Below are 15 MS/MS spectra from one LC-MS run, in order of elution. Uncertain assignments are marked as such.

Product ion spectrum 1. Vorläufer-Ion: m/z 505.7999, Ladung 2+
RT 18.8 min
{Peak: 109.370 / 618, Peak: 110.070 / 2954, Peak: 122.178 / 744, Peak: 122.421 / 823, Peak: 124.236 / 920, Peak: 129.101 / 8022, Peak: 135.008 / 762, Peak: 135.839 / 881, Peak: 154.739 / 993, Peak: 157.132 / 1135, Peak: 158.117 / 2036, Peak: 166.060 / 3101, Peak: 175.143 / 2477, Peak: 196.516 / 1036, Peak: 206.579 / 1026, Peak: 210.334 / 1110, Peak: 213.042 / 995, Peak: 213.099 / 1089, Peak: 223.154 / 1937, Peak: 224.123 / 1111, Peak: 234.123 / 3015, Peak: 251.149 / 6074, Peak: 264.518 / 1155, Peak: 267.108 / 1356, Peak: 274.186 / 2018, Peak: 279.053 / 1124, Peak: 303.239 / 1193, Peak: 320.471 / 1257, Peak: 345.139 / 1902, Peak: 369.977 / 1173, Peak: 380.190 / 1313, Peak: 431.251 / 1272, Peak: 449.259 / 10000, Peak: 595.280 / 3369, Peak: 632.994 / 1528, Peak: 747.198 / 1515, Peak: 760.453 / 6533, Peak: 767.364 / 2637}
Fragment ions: y1 = 175.143; y2 = 303.239; y6 = 760.453; y7^2 = 449.259; b2 = 251.149; b3 = 380.190; b5 = 595.280; y1-H2O = 157.132; y1-NH3 = 158.117; a2 = 223.154; int. HE = 267.108; int. ETN = 345.139; imm H = 110.070
Match: IHETNLKK[Dimethyl] (confidence 85%); or other (confidence 15%)
Molecular formula: C45H79N13O13; Precursor error: -6.7 ppm; Cleavages seen: 6 of 7

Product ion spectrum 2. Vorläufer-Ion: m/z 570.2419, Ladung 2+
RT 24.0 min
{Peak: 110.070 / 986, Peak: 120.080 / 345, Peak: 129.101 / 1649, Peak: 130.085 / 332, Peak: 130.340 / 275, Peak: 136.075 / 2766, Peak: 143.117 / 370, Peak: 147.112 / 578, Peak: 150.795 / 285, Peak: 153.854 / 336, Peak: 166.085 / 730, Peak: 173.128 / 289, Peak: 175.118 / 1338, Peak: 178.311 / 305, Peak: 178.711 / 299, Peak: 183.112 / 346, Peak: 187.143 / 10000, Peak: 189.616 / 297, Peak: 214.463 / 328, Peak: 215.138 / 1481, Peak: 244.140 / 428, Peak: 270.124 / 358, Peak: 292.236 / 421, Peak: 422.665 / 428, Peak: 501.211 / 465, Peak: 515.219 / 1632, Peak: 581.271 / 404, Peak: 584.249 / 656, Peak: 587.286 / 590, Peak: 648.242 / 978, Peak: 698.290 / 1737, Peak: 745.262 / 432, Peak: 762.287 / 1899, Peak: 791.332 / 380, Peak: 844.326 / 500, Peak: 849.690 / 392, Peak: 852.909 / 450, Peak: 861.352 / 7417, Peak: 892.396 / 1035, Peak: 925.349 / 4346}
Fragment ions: y1 = 175.118; y3 = 501.211; y4 = 648.242; y5 = 762.287; y6 = 925.349; b2 = 215.138; y4-CH4SO = 584.249; y5-CH4SO = 698.290; y5-NH3 = 745.262; y6-CH4SO = 861.352; a2 = 187.143; imm Y = 136.075
Match: TIYNM[Oxidation]M[Dioxidation]YR (confidence 90%)
Molecular formula: C48H74N12O16S2; Precursor error: -8.3 ppm; Cleavages seen: 5 of 7; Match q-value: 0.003

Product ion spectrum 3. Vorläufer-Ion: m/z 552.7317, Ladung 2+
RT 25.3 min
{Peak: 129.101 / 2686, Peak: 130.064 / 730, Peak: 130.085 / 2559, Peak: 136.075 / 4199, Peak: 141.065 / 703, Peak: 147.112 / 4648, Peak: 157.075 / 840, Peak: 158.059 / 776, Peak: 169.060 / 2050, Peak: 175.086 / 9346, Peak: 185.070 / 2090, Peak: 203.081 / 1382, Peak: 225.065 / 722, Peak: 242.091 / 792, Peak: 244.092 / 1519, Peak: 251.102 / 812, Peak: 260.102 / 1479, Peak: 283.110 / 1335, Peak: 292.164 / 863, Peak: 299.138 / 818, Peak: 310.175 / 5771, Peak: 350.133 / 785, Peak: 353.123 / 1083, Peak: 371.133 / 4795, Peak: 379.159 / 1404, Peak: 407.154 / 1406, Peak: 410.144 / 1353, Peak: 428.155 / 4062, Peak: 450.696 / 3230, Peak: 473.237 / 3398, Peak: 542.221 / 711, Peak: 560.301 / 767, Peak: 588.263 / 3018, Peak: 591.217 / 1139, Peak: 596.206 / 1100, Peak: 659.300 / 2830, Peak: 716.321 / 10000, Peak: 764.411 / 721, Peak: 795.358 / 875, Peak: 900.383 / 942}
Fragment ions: y1 = 147.112; y2 = 310.175; y3 = 473.237; y4 = 588.263; y5 = 659.300; y6 = 716.321; y1-H2O = 129.101; y1-NH3 = 130.085; y2-H2O = 292.164; y7-H2O = 900.383; y7-H2O^2 = 450.696; b2-H2O = 169.060; b3-H2O = 371.133; b4-H2O = 428.155; int. GAD = 244.092; int. GW[Oxidation] = 260.102; int. ADY = 350.133; int. GADY = 407.154; imm Y = 136.075
Match: EGW[Oxidation]GADYYK (confidence 75%); or other (confidence 25%)

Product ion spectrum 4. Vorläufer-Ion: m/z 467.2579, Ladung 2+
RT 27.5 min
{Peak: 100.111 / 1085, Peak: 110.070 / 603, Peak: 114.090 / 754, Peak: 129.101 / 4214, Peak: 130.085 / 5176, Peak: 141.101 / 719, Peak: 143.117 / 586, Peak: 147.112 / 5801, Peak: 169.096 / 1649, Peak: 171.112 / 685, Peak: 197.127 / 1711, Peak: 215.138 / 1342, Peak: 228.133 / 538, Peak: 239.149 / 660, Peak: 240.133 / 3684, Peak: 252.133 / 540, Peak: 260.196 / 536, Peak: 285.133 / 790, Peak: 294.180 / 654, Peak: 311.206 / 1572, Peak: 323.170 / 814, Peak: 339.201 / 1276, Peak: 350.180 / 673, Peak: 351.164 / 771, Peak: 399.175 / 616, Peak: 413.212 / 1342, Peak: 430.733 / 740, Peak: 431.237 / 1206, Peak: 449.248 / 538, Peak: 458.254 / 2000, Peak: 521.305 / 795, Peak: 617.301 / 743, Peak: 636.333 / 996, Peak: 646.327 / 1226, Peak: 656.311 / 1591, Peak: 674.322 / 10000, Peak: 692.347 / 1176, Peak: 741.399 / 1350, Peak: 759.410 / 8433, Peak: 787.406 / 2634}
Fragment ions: y1 = 147.112; y2 = 260.196; y5 = 521.305; y6 = 636.333; b3 = 413.212; b5 = 617.301; b6 = 674.322; b7 = 787.406; y1-H2O = 129.101; y1-NH3 = 130.085; b6-H2O = 656.311; a1 = 114.090; a6 = 646.327; a7 = 759.410; precursor-H2O^2 = 458.254; int. GI-CO = 143.117; int. GI = 171.112; int. GGI = 228.133
Match: [Acetyl]-VRDFGGIK (confidence 85%); or other (confidence 15%)
Molecular formula: C42H68N12O12; Precursor error: -7.2 ppm; Cleavages seen: 5 of 7; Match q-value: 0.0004

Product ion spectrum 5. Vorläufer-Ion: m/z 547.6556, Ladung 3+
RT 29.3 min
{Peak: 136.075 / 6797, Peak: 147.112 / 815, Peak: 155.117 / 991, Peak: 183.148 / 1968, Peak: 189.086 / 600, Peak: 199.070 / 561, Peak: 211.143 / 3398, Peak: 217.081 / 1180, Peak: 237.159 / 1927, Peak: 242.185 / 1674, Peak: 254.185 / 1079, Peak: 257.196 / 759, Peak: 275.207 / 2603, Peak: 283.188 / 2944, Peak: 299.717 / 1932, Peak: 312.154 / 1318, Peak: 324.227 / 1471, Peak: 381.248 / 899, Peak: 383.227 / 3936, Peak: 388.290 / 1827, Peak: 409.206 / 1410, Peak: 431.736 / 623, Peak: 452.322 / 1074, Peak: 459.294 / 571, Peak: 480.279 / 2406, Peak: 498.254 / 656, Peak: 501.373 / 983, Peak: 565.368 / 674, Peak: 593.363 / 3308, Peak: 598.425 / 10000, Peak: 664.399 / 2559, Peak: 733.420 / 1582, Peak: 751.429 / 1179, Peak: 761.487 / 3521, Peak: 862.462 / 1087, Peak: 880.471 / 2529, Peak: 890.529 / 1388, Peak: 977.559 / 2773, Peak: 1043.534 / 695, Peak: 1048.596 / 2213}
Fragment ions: y1 = 147.112; y2 = 275.207; y3 = 388.290; y4 = 501.373; y5 = 598.425; y5^2 = 299.717; y6 = 761.487; y6^2 = 381.248; y7 = 890.529; y8 = 977.559; y9 = 1048.596; b2 = 254.185; b3 = 383.227; b4 = 480.279; b5 = 593.363; b6 = 664.399; b7 = 751.429; b8 = 880.471; b9 = 1043.534; y2-H2O = 257.196; b2-NH3 = 237.159; b7-H2O = 733.420; b8-H2O = 862.462; b8-H2O^2 = 431.736; a5 = 565.368; int. PI-CO = 183.148; int. SE-CO = 189.086; int. SE-H2O = 199.070; int. PI = 211.143; int. SE = 217.081; int. IK = 242.185; int. PLI = 324.227; int. PLIK = 452.322; int. PIASE = 498.254; imm Y = 136.075
Match: [Delta:H(2)C(2)]-VKEPIASEYPLIKK (confidence 90%)
Precursor error: -6.0 ppm; Cleavages seen: 12 of 13; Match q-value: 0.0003

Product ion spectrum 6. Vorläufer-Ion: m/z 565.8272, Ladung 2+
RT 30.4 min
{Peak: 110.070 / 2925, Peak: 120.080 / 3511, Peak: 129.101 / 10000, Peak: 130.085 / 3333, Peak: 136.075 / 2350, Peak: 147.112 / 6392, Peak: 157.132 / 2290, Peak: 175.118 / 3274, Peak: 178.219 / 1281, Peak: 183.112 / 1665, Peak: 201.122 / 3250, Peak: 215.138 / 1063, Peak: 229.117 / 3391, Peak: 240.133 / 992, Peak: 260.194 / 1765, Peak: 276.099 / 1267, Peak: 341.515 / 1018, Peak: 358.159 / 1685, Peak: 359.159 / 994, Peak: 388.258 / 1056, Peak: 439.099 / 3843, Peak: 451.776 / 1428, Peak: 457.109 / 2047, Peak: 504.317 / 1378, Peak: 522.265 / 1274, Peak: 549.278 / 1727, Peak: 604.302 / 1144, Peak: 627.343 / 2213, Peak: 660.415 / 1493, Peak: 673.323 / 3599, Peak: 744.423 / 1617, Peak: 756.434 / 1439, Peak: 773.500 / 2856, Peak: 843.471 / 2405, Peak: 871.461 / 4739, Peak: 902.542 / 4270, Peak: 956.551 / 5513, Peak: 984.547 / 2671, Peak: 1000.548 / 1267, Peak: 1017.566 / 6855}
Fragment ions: y1 = 147.112; y2 = 260.194; y4 = 504.317; y5 = 660.415; y6 = 773.500; y7 = 902.542; y7^2 = 451.776; y8 = 1017.566; b2 = 229.117; b3 = 358.159; b5 = 627.343; b7 = 871.461; b8 = 984.547; y1-H2O = 129.101; y1-NH3 = 130.085; y8-NH3 = 1000.548; a2 = 201.122; a7 = 843.471; a8 = 956.551; imm F = 120.080
Match: LDEIRPFLK (confidence 99%)
Molecular formula: C53H87N13O14; Precursor error: -8.6 ppm; Cleavages seen: 7 of 8; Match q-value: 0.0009; Cleavage: one end was not made by the enzyme

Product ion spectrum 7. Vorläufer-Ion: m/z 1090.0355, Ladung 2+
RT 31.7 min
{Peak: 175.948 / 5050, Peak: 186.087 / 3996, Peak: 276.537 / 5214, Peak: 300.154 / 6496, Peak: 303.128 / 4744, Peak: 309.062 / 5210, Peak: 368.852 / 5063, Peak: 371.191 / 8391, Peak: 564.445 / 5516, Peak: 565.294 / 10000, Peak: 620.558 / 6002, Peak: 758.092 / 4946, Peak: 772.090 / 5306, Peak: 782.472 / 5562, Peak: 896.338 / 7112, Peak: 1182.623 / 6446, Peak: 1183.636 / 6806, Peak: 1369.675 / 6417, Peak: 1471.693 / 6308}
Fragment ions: y5 = 565.294; y11 = 1182.623; b3 = 300.154; b4 = 371.191; y11 isotope = 1183.636
Match: DLAAVEDPAN[Deamidated]GGRHPLPSFSK (confidence 60%); or other (confidence 40%)

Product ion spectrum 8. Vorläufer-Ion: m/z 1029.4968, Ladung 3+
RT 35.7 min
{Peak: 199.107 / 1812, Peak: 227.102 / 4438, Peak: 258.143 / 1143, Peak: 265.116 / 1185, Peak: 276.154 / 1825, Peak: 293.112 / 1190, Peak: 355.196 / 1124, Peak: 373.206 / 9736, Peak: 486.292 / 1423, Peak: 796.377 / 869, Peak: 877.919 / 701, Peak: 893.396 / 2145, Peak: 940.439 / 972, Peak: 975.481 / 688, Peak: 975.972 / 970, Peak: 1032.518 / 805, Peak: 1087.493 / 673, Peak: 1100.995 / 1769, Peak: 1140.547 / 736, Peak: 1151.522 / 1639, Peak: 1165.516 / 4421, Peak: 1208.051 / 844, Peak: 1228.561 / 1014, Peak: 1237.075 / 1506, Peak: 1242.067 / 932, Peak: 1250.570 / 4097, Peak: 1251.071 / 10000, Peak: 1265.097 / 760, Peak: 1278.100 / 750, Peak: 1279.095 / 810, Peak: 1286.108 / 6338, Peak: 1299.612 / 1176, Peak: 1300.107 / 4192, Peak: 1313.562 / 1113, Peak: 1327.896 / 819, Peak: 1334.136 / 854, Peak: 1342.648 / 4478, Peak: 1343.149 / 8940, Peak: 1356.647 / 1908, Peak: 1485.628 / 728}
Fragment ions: y2 = 276.154; y3 = 373.206; y4 = 486.292; b2 = 293.112; b7 = 893.396; b10 = 1313.562; b12 = 1485.628; b14^2 = 877.919; b18^2 = 1100.995; b19^2 = 1165.516; b21^2 = 1250.570; b22^2 = 1300.107; b23^2 = 1356.647; y2-H2O = 258.143; y3-H2O = 355.196; b21-NH3^2 = 1242.067; a2 = 265.116; int. PE-CO = 199.107; int. PE = 227.102; b21^2 isotope = 1251.071
Match: YEITDRDYQETALRETSEEIGVLPEK at M+2 (confidence 90%)
Molecular formula: C133H210N34O50; Cleavages seen: 11 of 25; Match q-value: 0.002

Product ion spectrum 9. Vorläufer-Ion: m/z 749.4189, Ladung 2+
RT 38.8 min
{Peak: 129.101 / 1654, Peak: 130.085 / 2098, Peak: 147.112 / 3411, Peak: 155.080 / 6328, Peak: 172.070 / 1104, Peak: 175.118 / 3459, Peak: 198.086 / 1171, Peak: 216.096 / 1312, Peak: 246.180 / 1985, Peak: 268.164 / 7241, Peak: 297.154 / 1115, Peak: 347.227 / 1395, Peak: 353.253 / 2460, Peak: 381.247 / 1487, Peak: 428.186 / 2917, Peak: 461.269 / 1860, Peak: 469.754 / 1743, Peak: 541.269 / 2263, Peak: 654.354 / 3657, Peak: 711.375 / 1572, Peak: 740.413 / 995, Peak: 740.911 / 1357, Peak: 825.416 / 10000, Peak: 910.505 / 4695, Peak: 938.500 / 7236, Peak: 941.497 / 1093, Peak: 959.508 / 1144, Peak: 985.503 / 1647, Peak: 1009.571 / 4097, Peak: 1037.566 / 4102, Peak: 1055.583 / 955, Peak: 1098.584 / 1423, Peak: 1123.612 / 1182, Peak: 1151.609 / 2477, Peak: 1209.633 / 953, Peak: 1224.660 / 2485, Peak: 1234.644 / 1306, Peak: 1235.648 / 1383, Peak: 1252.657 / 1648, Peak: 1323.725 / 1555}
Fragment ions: y1 = 147.112; y2 = 246.180; y3 = 347.227; y4 = 461.269; b3 = 428.186; b4 = 541.269; b5 = 654.354; b6 = 711.375; b7 = 825.416; b8 = 938.500; b8^2 = 469.754; b9 = 1037.566; b10 = 1151.609; b11 = 1252.657; y1-H2O = 129.101; y1-NH3 = 130.085; b11-H2O = 1234.644; a8 = 910.505; a9 = 1009.571; a10 = 1123.612; a11 = 1224.660; precursor-H2O^2 = 740.413; precursor-NH3^2 = 740.911; int. GN = 172.070; int. NT-H2O = 198.086; int. NT = 216.096; b11-H2O isotope = 1235.648
Match: [Acetyl]-RNDLIGNLVNTVK (confidence 70%); or other (confidence 30%)

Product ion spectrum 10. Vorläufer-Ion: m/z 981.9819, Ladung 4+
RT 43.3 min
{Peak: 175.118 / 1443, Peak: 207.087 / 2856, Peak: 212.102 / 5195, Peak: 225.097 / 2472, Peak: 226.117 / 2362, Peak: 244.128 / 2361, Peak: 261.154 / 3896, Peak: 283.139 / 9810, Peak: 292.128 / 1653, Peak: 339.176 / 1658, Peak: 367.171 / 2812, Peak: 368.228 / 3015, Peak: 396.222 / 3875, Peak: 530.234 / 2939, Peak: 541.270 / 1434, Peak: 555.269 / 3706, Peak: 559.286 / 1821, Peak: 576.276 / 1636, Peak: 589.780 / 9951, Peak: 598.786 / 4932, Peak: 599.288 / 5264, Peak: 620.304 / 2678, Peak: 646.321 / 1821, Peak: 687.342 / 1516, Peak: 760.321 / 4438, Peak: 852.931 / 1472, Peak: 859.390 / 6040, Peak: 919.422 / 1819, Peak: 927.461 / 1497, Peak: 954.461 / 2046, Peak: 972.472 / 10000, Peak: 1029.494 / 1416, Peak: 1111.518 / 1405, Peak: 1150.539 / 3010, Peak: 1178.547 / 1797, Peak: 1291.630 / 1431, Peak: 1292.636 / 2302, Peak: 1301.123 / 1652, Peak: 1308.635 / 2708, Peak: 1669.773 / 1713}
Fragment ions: y2 = 261.154; y10 = 1150.539; y14 = 1669.773; y17^2 = 1029.494; y22^2 = 1308.635; b4 = 367.171; b5 = 530.234; b7 = 760.321; b8 = 859.390; b9 = 972.472; b10^2 = 555.269; b11^2 = 598.786; b16^2 = 852.931; y2-NH3 = 244.128; b3-H2O = 212.102; b9-H2O = 954.461; b11-H2O = 1178.547; b11-H2O^2 = 589.780; b12-H2O = 1291.630; b12-H2O^2 = 646.321; a4 = 339.176; int. HS-H2O = 207.087; int. HS = 225.097; int. PNA = 283.139; int. YQ = 292.128; int. IPNA = 396.222; int. PNALY = 559.286; int. PNALYQ = 687.342; b11^2 isotope = 599.288
Match: GATHYTEVLHSIPNALYQIFEAYRPINSAEYN[Deamidated]NK (confidence 75%); or GATHYTEVLHSIPNALYQIFEAYRPIN[Deamidated]SAEYNNK (confidence 10%); or other (confidence 15%)

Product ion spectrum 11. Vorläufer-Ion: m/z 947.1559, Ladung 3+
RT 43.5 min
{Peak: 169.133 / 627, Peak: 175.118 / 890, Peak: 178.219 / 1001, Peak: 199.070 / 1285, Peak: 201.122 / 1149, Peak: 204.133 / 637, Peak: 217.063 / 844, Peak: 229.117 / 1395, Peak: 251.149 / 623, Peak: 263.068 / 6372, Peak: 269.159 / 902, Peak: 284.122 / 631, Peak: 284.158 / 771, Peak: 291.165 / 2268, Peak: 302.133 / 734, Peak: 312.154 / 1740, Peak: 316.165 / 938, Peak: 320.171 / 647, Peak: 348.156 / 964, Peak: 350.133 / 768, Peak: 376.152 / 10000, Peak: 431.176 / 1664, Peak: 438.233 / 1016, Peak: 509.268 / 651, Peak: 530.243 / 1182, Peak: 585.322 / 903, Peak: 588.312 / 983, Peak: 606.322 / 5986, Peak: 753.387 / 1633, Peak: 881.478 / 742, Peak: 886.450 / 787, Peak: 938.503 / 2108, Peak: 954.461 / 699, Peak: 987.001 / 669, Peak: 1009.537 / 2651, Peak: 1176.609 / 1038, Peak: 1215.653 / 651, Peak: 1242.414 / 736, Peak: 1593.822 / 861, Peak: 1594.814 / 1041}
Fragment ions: y2 = 204.133; y3 = 291.165; y4 = 438.233; y5 = 509.268; y6 = 606.322; y7 = 753.387; y8 = 881.478; y9 = 938.503; y10 = 1009.537; y15 = 1593.822; b2 = 263.068; b3 = 376.152; y6-H2O = 588.312; b2-CH4SO = 199.070; b3-CH4SO = 312.154; a3 = 348.156; int. IS = 201.122; int. DI = 229.117; int. SDV-H2O = 284.122; int. SDV = 302.133; int. FPA = 316.165; int. SDVE = 431.176; y15 isotope = 1594.814
Match: M[Oxidation]DIISDVEVKVELDNIAGKFPAFSGK at M+1 (confidence 90%)
Molecular formula: C127H204N30O41S; Cleavages seen: 12 of 25; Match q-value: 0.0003

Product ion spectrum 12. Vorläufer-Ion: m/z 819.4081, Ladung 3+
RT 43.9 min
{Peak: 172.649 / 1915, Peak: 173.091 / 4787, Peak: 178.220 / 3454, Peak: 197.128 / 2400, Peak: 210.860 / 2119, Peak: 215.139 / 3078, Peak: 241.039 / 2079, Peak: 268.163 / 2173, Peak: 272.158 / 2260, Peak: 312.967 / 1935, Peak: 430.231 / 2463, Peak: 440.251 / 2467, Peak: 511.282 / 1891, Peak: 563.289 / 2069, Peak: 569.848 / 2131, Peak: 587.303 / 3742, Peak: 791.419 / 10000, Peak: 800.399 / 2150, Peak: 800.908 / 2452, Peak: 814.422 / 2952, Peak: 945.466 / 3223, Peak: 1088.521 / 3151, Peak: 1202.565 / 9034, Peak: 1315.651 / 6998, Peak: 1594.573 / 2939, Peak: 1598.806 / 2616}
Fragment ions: y5 = 587.303; y7 = 814.422; y8 = 945.466; y9 = 1088.521; y10 = 1202.565; y11 = 1315.651; y14 = 1598.806; b2 = 173.091; b3-H2O = 268.163; b5-H2O = 440.251; int. TI-H2O = 197.128; int. TI = 215.139; int. TAV = 272.158; int. PSVLN = 511.282
Match: ATITAVDADPSVLNE[Methyl]MVQAFHGR (confidence 40%); or other (confidence 60%)

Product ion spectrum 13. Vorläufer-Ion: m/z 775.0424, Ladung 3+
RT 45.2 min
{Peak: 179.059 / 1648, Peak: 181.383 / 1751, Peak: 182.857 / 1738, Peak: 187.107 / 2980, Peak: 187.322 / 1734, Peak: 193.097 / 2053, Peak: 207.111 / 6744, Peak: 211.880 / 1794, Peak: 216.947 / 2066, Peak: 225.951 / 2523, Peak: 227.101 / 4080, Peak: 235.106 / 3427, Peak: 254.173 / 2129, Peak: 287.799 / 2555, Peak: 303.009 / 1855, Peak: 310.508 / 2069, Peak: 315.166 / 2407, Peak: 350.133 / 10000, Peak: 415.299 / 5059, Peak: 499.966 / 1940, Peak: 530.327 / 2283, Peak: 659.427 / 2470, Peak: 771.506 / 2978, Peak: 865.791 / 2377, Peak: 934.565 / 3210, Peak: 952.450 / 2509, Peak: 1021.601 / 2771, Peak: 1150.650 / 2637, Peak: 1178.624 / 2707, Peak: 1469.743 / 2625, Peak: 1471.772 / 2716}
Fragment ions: y3 = 415.299; y4 = 530.327; y6 = 771.506; y7 = 934.565; y8 = 1021.601; y9 = 1150.650; y12 = 1469.743; b2 = 235.106; b3 = 350.133; a2 = 207.111
Match: YADVGYNAGDFESYLKDVLR[Dimethyl] (confidence 35%); or other (confidence 65%)

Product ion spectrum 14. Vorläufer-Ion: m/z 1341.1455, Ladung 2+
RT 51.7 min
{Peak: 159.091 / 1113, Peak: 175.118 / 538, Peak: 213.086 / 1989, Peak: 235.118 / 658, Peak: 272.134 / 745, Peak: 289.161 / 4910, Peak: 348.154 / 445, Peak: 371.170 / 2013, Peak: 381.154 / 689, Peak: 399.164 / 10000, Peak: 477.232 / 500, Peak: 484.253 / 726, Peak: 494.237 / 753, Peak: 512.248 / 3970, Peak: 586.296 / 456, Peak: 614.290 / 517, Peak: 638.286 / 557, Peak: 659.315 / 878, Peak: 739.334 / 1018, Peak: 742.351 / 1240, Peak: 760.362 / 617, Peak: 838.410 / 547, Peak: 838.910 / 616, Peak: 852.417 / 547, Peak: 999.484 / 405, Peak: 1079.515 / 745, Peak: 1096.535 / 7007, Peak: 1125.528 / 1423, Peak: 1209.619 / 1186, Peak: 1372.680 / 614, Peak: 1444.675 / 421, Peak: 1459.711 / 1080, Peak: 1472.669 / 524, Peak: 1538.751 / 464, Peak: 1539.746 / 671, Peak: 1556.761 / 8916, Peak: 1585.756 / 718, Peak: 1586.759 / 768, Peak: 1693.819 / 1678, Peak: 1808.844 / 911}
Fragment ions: y1 = 175.118; y2 = 289.161; y5 = 638.286; y6 = 739.334; y7 = 852.417; y8 = 999.484; y9 = 1096.535; y10 = 1209.619; y11 = 1372.680; y12 = 1459.711; y13 = 1556.761; y14 = 1693.819; y15 = 1808.844; b2 = 213.086; b3 = 399.164; b4 = 512.248; b5 = 659.315; b6 = 760.362; b9 = 1125.528; b12 = 1472.669; b13 = 1585.756; y2-NH3 = 272.134; y9-NH3 = 1079.515; y13-H2O = 1538.751; y13-NH3 = 1539.746; y14-H2O^2 = 838.410; y14-NH3^2 = 838.910; b3-H2O = 381.154; b4-H2O = 494.237; b6-H2O = 742.351; a3 = 371.170; a4 = 484.253; a12 = 1444.675; int. HP = 235.118; int. PSY = 348.154; int. FTLD = 477.232; imm W = 159.091; b13 isotope = 1586.759
Match: [Delta:H(2)C(2)]-EGWIFTLDHPSYIPFLTYADNR (confidence 90%)
Precursor error: -7.4 ppm; Cleavages seen: 18 of 21; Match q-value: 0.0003

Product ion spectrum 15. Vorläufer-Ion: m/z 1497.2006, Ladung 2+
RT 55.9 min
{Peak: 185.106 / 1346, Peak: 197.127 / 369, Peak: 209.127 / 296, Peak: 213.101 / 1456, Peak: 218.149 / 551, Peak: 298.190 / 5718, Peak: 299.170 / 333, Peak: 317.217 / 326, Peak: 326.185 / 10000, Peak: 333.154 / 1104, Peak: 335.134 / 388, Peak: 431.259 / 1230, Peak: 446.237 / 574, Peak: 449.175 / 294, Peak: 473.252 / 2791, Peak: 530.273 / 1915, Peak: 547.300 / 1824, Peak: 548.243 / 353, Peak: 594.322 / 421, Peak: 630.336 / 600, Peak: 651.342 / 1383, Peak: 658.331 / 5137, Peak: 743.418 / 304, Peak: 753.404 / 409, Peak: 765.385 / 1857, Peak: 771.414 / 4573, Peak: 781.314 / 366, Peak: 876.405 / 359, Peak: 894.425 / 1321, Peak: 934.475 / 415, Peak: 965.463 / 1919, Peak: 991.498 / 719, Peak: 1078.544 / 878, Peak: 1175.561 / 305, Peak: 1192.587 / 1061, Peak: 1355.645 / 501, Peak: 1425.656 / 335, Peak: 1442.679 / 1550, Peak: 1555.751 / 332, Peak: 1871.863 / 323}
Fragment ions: y2 = 218.149; y3 = 317.217; y4 = 431.259; y5 = 594.322; y6 = 651.342; y7 = 765.385; y8 = 894.425; y9 = 965.463; y10 = 1078.544; y11 = 1192.587; y12 = 1355.645; y13 = 1442.679; y17 = 1871.863; b2 = 326.185; b3 = 473.252; b4 = 530.273; b5 = 658.331; b6 = 771.414; b7 = 934.475; b8 = 991.498; y11-NH3 = 1175.561; y13-NH3 = 1425.656; b6-H2O = 753.404; a2 = 298.190; a5 = 630.336; a6 = 743.418; int. GQL = 299.170; int. FGQ = 333.154; int. NGY = 335.134; int. FGQL = 446.237; int. NGYN = 449.175
Match: [Delta:H(2)C(2)]-IWFGQLYGMSDNISYNLAENGYNVAK (confidence 90%)
Precursor error: -6.6 ppm; Cleavages seen: 20 of 25; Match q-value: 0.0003

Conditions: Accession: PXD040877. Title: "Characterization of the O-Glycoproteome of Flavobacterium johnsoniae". Organism: Flavobacterium johnsoniae UW101. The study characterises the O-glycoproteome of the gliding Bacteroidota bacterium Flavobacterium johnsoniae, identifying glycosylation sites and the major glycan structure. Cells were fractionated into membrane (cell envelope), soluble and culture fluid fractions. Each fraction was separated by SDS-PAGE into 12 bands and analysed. The sample: strain: UW101; material: soluble fraction; extract: SDS-PAGE gel bands, trypsin digest. Peptides were generated by digestion with trypsin. Which instrument? Orbitrap Fusion Lumos.